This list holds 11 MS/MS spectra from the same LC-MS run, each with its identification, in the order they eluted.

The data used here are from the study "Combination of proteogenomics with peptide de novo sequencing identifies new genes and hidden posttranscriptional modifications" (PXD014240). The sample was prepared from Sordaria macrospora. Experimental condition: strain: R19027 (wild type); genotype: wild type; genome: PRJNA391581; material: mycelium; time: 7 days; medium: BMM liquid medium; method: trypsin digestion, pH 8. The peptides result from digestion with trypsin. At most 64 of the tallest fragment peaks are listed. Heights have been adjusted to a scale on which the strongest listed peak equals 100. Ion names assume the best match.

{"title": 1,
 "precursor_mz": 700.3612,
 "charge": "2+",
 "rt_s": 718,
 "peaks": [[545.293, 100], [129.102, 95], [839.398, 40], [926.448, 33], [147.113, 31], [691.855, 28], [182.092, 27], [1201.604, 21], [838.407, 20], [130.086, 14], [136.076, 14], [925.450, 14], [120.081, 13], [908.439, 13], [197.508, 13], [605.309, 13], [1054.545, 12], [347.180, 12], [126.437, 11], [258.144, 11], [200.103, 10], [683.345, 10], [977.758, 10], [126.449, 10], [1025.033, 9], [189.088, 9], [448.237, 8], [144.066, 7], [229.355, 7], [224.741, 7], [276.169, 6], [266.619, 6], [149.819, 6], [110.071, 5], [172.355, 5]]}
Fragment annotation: 545.29 -> y5; 129.10 -> y1-H2O; 147.11 -> y1; 182.09 -> b2-H2O; 838.41 -> b7-NH3; 130.09 -> y1-NH3; 925.45 -> y8; 120.08 -> imm(F); 258.14 -> y2-H2O; 200.10 -> b2; 448.24 -> y4; 276.17 -> FK internal; 110.07 -> imm(H)
Peptide: QAFKGWHPTAEK
Confidence in the match: highly likely
Could also be: none
Modifications: none
Precursor error: +2.4 ppm
Backbone bonds with an ion: 5 of 11
Protein match: FAD-binding domain-containing protein (SMACR_07304, A0A8S8ZJW4)
Species: Sordaria macrospora

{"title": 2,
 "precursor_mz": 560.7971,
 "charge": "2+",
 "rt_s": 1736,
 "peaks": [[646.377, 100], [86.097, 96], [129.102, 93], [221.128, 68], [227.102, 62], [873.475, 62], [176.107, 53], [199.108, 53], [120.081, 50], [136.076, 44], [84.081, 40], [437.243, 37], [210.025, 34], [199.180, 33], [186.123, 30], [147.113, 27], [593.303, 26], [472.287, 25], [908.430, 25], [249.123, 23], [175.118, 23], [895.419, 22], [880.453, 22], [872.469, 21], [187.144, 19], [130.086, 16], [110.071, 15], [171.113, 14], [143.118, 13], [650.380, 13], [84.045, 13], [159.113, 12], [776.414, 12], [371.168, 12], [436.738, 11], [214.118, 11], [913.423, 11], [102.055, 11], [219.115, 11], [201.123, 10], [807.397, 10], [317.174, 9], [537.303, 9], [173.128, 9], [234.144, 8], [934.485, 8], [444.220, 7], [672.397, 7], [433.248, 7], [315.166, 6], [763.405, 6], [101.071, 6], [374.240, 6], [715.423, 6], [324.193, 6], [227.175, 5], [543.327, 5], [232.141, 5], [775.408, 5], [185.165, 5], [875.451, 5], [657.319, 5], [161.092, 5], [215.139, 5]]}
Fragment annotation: 646.38 -> y6; 86.10 -> imm(L/I); 129.10 -> y1-H2O; 221.13 -> a2; 120.08 -> imm(F); 84.08 -> imm(K-NH3); 147.11 -> y1; 249.12 -> b2; 872.47 -> y8; 130.09 -> y1-NH3; 84.05 -> imm(E-H2O); 436.74 -> y8++; 102.06 -> imm(E); 234.14 -> y2
Peptide: FTPEPTTLSK
Confidence in the match: almost certain
Could also be: none
Modifications: none
Precursor error: -1.4 ppm
Backbone bonds with an ion: 4 of 9
Protein match: SCD domain-containing protein (SMACR_03947, A0A8S8ZYE5)
Species: Sordaria macrospora

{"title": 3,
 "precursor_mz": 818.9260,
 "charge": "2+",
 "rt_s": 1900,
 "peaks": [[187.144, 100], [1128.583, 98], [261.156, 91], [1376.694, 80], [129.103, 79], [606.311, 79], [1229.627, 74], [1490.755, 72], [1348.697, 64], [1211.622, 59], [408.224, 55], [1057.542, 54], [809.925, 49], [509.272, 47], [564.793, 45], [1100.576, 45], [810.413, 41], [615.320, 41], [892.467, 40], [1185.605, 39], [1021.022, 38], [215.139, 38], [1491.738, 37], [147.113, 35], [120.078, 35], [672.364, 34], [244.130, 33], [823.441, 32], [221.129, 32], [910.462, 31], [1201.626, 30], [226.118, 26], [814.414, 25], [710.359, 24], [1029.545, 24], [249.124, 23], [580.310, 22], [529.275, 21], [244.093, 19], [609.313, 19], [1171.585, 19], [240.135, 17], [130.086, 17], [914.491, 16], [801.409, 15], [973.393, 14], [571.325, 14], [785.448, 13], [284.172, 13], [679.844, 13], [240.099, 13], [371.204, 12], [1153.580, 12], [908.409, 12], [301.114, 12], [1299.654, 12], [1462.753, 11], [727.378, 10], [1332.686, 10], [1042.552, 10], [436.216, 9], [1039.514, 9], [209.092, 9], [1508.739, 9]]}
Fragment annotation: 187.14 -> TL-CO internal; 1128.58 -> b10; 261.16 -> y2; 1376.69 -> b12; 129.10 -> y1-H2O; 606.31 -> b11-H2O++; 1229.63 -> b11; 1348.70 -> a12; 1211.62 -> b11-H2O; 408.22 -> y3; 1057.54 -> b9; 809.93 -> p-H2O++; 509.27 -> y4; 564.79 -> b10++; 810.41 -> p-NH3++; 615.32 -> b11++; 892.47 -> b8-H2O; 215.14 -> TL internal; 147.11 -> y1; 244.13 -> y2-NH3; 823.44 -> b7; 221.13 -> TF-CO internal; 1201.63 -> a11; 814.41 -> y7; 710.36 -> b6; 1029.55 -> a9; 249.12 -> TF internal; 580.31 -> y5; 529.28 -> b9++; 609.31 -> b5; 130.09 -> y1-NH3; 679.84 -> b12-H2O++; 727.38 -> y6
Peptide: ISHRDTLSFATFNK
Confidence in the match: almost certain
Could also be: none
Modifications: none
Precursor error: +0.3 ppm
Backbone bonds with an ion: 9 of 13
Protein match: Uncharacterized protein (SMACR_01351, A0A8S8ZR45)
Species: Sordaria macrospora

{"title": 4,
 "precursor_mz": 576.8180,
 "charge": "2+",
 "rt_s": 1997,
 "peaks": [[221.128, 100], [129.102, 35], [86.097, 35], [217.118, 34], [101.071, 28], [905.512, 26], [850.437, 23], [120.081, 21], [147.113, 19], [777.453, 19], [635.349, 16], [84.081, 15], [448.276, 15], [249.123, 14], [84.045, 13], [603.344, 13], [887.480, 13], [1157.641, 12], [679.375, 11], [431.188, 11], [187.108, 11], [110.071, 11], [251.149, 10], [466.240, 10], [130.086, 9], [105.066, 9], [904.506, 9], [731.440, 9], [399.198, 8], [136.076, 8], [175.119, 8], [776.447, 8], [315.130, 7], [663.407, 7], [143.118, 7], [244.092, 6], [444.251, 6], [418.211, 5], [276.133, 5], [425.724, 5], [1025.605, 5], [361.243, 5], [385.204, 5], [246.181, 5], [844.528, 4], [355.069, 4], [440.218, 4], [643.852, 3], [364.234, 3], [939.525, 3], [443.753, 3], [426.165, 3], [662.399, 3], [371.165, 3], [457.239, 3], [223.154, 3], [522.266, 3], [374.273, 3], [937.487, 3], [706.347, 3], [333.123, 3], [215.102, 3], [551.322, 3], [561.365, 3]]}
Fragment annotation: 221.13 -> a2; 129.10 -> y1-H2O; 86.10 -> imm(L/I); 101.07 -> imm(Q); 120.08 -> imm(F); 147.11 -> y1; 84.08 -> imm(K-NH3); 448.28 -> y4; 249.12 -> b2; 84.05 -> imm(Q-NH3); 887.48 -> y8-NH3; 130.09 -> y1-NH3; 904.51 -> y8; 776.45 -> y7; 361.24 -> y3; 443.75 -> y8-H2O++; 662.40 -> y6; 457.24 -> QNTI internal; 561.37 -> y5
Peptide: TFQNTISTIK
Confidence in the match: almost certain
Could also be: none
Modifications: none
Precursor error: +2.4 ppm
Backbone bonds with an ion: 7 of 9
Protein match: HECT-type E3 ubiquitin transferase (SMACR_06263, A0A8S8ZDN5)
Species: Sordaria macrospora
Another precursor seems to contribute: SQLHIGVDVAQDQAIKGGDKVK (4+), giving 246.18 -> y2; 374.27 -> y3; 466.24 -> b4; 603.34 -> y6; 731.44 -> y7; 844.53 -> y8; 850.44 -> b8

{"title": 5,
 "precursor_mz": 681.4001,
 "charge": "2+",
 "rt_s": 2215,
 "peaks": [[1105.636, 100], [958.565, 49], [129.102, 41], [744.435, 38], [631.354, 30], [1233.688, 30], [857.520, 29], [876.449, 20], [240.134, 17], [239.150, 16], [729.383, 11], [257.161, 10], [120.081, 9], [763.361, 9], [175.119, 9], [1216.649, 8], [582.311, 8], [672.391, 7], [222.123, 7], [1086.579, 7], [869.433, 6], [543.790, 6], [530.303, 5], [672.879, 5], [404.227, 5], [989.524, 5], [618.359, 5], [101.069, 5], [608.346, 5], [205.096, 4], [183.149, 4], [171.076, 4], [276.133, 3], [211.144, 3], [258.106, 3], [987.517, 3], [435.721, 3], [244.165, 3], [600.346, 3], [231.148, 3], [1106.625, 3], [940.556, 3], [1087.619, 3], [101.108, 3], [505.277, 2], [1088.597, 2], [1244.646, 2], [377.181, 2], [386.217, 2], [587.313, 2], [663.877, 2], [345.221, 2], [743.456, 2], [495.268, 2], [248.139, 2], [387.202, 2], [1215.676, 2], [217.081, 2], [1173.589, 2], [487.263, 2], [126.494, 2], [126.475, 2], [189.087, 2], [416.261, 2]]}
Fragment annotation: 1105.64 -> y10; 958.57 -> y9; 744.44 -> y7; 631.35 -> y6; 1233.69 -> y11; 857.52 -> y8; 240.13 -> b2-NH3; 239.15 -> b2-H2O; 257.16 -> b2; 120.08 -> imm(F); 175.12 -> y1; 672.39 -> p-H2O++; 530.30 -> y5; 672.88 -> p-NH3++; 404.23 -> b3; 618.36 -> b5; 101.07 -> imm(Q); 608.35 -> y11-H2O++; 276.13 -> QF internal; 600.35 -> b5-H2O; 940.56 -> y9-H2O; 1087.62 -> y10-H2O; 101.11 -> a1; 505.28 -> b4; 1088.60 -> b10; 377.18 -> QFT internal; 386.22 -> b3-H2O; 345.22 -> y3; 248.14 -> QF-CO internal; 387.20 -> b3-NH3; 1215.68 -> y11-H2O; 487.26 -> b4-H2O; 416.26 -> y4
Peptide: KQFTLLTNAAVR
Confidence in the match: almost certain
Could also be: none
Modifications: none
Precursor error: +2.2 ppm
Backbone bonds with an ion: 11 of 11
Protein match: Glucose-methanol-choline oxidoreductase N-terminal domain-containing protein (SMACR_06953, A0A8S8ZIQ8)
Species: Sordaria macrospora

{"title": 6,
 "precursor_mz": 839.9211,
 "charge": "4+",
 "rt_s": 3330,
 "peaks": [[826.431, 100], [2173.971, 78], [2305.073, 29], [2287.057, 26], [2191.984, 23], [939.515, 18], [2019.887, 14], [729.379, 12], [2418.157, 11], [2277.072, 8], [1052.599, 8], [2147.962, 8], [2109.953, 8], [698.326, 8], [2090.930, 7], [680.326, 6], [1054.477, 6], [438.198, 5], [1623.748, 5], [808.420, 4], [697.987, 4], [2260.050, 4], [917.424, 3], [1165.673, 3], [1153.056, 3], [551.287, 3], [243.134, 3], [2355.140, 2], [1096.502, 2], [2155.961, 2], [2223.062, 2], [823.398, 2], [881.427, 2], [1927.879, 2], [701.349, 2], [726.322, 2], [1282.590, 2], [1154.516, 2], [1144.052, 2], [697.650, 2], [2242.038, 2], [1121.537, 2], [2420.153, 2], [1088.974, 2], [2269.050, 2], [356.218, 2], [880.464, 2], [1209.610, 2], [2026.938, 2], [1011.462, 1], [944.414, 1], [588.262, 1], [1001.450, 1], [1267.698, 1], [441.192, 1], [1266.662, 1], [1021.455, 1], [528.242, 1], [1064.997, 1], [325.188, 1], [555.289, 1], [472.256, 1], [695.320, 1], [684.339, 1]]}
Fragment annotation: 826.43 -> y7; 2173.97 -> b21-H2O; 2305.07 -> b22; 2287.06 -> b22-H2O; 2191.98 -> b21; 939.52 -> y8; 2019.89 -> b19; 729.38 -> y6; 2418.16 -> b23; 2277.07 -> a22; 1052.60 -> y9; 698.33 -> b20+++ iso2; 2090.93 -> b20; 680.33 -> PPQDLE internal; 1054.48 -> b9; 438.20 -> PPQD internal; 1623.75 -> b15; 808.42 -> y7-H2O; 697.99 -> b20+++ iso1; 917.42 -> b8; 1165.67 -> y10; 551.29 -> PPQDL internal; 243.13 -> LE internal; 1096.50 -> b21++; 701.35 -> b6; 1282.59 -> b11; 697.65 -> b20+++; 2026.94 -> b20-CH4SO; 588.26 -> b5; 1001.45 -> b19-H2O++; 441.19 -> b4
Peptide: M(+15.99)VGHFISEHVENAGVHSGDATLILPPQDLEK
Confidence in the match: highly likely
Could also be: none
Modifications: oxidation on M1
Precursor error: +1.4 ppm
Backbone bonds with an ion: 14 of 30
Protein match: Pyrimidine-specific carbamoyl phosphate synthase-aspartate carbamoyl transferase (SMACR_00930, A0A8S8ZWV7)
Species: Sordaria macrospora

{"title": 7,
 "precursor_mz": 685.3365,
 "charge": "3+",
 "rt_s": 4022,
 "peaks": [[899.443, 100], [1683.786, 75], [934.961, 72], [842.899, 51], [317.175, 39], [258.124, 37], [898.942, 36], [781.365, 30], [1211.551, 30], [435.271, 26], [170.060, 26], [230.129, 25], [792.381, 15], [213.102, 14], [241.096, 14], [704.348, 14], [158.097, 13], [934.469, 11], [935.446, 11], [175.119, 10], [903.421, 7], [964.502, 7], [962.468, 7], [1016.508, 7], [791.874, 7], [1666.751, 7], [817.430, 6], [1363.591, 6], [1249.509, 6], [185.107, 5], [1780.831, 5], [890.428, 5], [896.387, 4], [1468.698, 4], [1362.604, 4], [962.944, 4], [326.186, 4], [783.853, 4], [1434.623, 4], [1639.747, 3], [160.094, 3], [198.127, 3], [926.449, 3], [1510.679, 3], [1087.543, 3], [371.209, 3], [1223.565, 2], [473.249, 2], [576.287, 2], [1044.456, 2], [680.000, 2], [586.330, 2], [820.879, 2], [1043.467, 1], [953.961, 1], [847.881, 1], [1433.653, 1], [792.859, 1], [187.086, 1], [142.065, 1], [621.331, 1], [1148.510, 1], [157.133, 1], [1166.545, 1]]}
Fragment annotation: 1683.79 -> y14; 258.12 -> b2; 898.94 -> y15++; 781.37 -> y6; 1211.55 -> y10; 435.27 -> y3; 230.13 -> a2; 934.47 -> y16++; 175.12 -> y1; 791.87 -> y13++; 1666.75 -> y14-NH3; 890.43 -> y15-NH3++; 896.39 -> y7; 1468.70 -> y12; 371.21 -> b3; 473.25 -> TNTR internal; 1043.47 -> y8; 1433.65 -> b12; 621.33 -> y5
Peptide: WAITNTRPAFDC(+57.02)ADFLR
Confidence in the match: almost certain
Could also be: none
Modifications: carbamidomethylation on C12
Precursor error: +1.8 ppm
Backbone bonds with an ion: 12 of 16
Protein match: Glycine amidinotransferase, mitochondrial (SMACR_06919, A0A8S8ZS72)
Species: Sordaria macrospora

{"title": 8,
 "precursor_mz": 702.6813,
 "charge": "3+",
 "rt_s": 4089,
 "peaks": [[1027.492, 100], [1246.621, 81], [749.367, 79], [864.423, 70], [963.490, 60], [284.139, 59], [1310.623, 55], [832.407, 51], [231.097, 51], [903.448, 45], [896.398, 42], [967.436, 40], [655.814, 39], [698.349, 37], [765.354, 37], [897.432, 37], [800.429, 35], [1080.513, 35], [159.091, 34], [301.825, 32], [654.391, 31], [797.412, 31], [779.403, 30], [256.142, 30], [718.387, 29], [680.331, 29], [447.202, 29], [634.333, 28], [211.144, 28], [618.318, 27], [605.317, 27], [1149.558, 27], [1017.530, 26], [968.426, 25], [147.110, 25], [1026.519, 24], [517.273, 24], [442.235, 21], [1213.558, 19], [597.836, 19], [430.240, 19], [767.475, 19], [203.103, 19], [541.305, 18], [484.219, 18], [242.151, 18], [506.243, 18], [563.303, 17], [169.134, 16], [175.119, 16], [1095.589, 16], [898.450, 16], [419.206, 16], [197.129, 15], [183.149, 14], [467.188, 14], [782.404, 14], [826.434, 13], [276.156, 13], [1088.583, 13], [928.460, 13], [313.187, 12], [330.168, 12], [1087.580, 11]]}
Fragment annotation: 749.37 -> y7; 832.41 -> y8-CH4SO; 896.40 -> y8; 967.44 -> y9; 1080.51 -> y10; 634.33 -> y6; 1026.52 -> b10; 484.22 -> y9++; 563.30 -> y5; 826.43 -> b8; 276.16 -> y2
Peptide: AALQALEEAELAM(+15.99)DATSVEK
Confidence in the match: highly likely
Could also be: none
Modifications: oxidation on M13
Precursor error: +1.1 ppm
Backbone bonds with an ion: 8 of 19
Protein match: FAD-binding domain-containing protein (SMACR_06900, A0A8S8ZUA5)
Species: Sordaria macrospora

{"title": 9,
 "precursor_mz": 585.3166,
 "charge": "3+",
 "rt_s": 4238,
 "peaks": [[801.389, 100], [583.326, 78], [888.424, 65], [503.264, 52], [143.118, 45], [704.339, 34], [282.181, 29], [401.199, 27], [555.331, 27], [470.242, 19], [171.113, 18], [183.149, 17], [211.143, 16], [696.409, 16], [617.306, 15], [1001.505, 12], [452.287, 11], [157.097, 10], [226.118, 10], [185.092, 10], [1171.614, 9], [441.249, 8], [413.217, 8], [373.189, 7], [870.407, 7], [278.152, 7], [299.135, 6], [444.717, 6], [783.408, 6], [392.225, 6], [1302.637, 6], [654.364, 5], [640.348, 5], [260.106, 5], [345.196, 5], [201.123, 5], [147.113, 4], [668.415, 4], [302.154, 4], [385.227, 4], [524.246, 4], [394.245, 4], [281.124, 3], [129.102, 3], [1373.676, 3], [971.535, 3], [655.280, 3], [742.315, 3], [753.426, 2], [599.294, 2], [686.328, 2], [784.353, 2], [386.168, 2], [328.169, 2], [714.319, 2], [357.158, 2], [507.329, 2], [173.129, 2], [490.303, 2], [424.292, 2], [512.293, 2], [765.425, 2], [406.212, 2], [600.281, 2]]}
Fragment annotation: 801.39 -> y7; 583.33 -> b6; 888.42 -> y8; 503.26 -> y4; 143.12 -> a2; 704.34 -> y6; 282.18 -> PLA internal; 401.20 -> y7++; 555.33 -> a6; 470.24 -> PLAMG internal; 171.11 -> b2; 183.15 -> PL-CO internal; 211.14 -> PL internal; 617.31 -> y5; 1001.51 -> y9; 452.29 -> b5; 157.10 -> SP-CO internal; 226.12 -> PQ internal; 185.09 -> SP internal; 1171.61 -> y11; 373.19 -> LAMG internal; 870.41 -> y8-H2O; 278.15 -> y2; 299.14 -> PSN internal; 444.72 -> y8++; 783.41 -> y15-H2O++; 640.35 -> b7; 260.11 -> QM internal; 201.12 -> IS internal; 147.11 -> y1; 302.15 -> MGL internal; 524.25 -> PSNPQ internal; 281.12 -> PSN-H2O internal; 129.10 -> y1-H2O; 753.43 -> b8; 686.33 -> y6-H2O; 386.17 -> SPSN internal; 357.16 -> PQM internal; 173.13 -> IS-CO internal; 424.29 -> a5; 406.21 -> y3; 600.28 -> y5-NH3
Peptide: AVPLAMGLISPSNPQMK
Confidence in the match: almost certain
Could also be: none
Modifications: none
Precursor error: +0.8 ppm
Backbone bonds with an ion: 13 of 16
Protein match: 26S proteasome regulatory subunit RPN1 (SMACR_04798, A0A8S9A7L0)
Species: Sordaria macrospora

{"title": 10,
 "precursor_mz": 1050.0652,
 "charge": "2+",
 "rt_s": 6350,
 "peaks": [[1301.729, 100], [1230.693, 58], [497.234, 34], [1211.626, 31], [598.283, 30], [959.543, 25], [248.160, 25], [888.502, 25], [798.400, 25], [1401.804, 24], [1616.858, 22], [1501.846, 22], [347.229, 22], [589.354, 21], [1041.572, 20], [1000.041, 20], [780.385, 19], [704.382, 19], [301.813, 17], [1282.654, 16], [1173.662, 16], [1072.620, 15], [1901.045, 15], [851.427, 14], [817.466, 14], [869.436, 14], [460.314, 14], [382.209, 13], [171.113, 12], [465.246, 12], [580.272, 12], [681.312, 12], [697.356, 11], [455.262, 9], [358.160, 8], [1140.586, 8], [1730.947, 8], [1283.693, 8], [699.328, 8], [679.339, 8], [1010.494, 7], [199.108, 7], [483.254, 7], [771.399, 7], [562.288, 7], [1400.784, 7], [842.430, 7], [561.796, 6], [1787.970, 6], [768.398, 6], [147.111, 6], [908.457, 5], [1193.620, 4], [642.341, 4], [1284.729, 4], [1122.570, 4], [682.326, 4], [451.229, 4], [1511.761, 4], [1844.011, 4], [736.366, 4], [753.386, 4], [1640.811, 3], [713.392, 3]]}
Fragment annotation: 1301.73 -> y13; 1230.69 -> y12; 497.23 -> PGGGLD internal; 1211.63 -> b14; 598.28 -> b7; 959.54 -> y9; 248.16 -> y2; 888.50 -> y8; 798.40 -> b9; 1616.86 -> y16; 1501.85 -> y15; 347.23 -> y3; 589.35 -> y5; 780.39 -> b9-H2O; 704.38 -> y6; 1282.65 -> b15; 1173.66 -> y11; 1072.62 -> y10; 1901.05 -> y20; 851.43 -> b10-H2O; 817.47 -> y7; 869.44 -> b10; 460.31 -> y4; 382.21 -> PGGGL internal; 171.11 -> a2; 465.25 -> b6-H2O; 580.27 -> b7-H2O; 681.31 -> b8-H2O; 455.26 -> a6; 358.16 -> LDE internal; 1140.59 -> b13; 699.33 -> b8; 199.11 -> b2; 483.25 -> b6; 1400.78 -> y14; 147.11 -> y1; 908.46 -> b11-H2O; 1193.62 -> b14-H2O; 1122.57 -> b13-H2O; 1844.01 -> y19
Peptide: TPGGGLDTVAGTLAALDEIVTK
Confidence in the match: almost certain
Could also be: none
Modifications: none
Precursor error: +0.0 ppm
Backbone bonds with an ion: 18 of 21
Protein match: protein disulfide-isomerase (SMACR_02589, A0A8S8ZYZ5)
Species: Sordaria macrospora

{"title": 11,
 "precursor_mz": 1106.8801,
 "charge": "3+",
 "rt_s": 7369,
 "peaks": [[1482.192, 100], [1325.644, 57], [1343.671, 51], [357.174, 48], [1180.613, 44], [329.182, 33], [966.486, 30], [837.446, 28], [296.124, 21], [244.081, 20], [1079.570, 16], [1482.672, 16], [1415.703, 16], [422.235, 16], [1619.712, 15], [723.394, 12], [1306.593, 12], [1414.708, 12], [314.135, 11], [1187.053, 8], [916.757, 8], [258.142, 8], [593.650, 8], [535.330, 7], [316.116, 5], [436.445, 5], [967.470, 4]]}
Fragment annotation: 1325.64 -> y11-H2O; 1343.67 -> y11; 357.17 -> b3; 1180.61 -> y10; 329.18 -> a3; 966.49 -> y8; 837.45 -> y7; 296.12 -> PSE-H2O internal; 1079.57 -> y9; 1415.70 -> y12 iso1; 422.24 -> y3; 723.39 -> y6; 1414.71 -> y12; 314.14 -> PSE internal; 258.14 -> y2-NH3; 535.33 -> y4
Peptide: (+42.01)-SNLPSEPEFEQAYKELAYTLENSTLFQK
Confidence in the match: highly likely
Could also be: none
Modifications: acetylation on the N-terminus
Precursor error: +6.2 ppm
Backbone bonds with an ion: 10 of 27
Protein match: Glutamate dehydrogenase (SMACR_07546, A0A8S9A0U9)
Species: Sordaria macrospora